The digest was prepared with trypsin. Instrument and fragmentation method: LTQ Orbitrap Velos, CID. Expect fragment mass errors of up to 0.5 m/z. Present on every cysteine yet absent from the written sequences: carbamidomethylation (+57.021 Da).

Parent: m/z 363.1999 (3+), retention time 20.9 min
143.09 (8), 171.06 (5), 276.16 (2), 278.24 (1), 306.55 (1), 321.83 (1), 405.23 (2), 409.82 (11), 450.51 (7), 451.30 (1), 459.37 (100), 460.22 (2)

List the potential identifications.
GLVREQETR [99%]

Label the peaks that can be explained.
a_2 = 143.09; b_2 = 171.06; y_6++ = 409.82; y_7-H2O++ = 450.51; y_7++ = 459.37